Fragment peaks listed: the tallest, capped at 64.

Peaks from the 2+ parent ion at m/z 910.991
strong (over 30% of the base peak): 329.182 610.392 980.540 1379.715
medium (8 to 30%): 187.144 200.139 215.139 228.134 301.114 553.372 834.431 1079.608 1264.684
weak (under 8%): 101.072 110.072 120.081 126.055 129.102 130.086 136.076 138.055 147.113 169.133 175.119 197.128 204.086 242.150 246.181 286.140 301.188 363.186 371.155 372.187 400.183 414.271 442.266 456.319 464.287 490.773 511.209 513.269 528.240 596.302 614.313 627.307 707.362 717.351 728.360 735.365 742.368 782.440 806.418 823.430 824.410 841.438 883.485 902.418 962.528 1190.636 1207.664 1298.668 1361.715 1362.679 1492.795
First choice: TLNIN[Deamidated]GQVPTGDGPPLVK
How sure: 0.99
Modifications: deamidation on N5
Chemical formula: C80H133N21O27
Intensity explained: 85%
Bonds covered: 14 of 17
Protein: Protein 4.1 (Epb41, P48193)
Position in protein: 710-727
Neutral mass: 1819.967 Da
Residues whose order the peaks leave open: T1-L2, G11-D12, P15-L16
Peak labels: 980.540 is y10, 329.182 is b3, 610.392 is y6, 1379.715 is y14, 215.139 is b2, 187.144 is a2, 200.139 is internal-LN-CO, 1079.608 is y11, 553.372 is y5, 1264.684 is y13, 228.134 is internal-LN, 301.114 is internal-N[Deamidated]GQ, 400.183 is internal-NIN[Deamidated]G, 962.528 is y10-H2O, 782.440 is y8, 129.102 is y1-H2O, 442.266 is b4, 414.271 is a4, 147.113 is y1, 841.438 is b8, 1492.795 is y15, 742.368 is b7, 286.140 is internal-IN[Deamidated]G, 1190.636 is y12-NH3, 1362.679 is y14-NH3, 824.410 is b8-NH3, 1207.664 is y12, 614.313 is b6, 596.302 is b6-H2O, 883.485 is y9, 197.128 is b2-H2O, 246.181 is y2, 101.072 is Imm-Q, 1361.715 is y14-H2O, 456.319 is y4, 130.086 is y1-NH3, 823.430 is b8-H2O, 301.188 is a3, 490.773 is y10++, 371.155 is internal-PTGD

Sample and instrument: Material from Mus musculus was analysed. The peptides come from proteins digested with trypsin.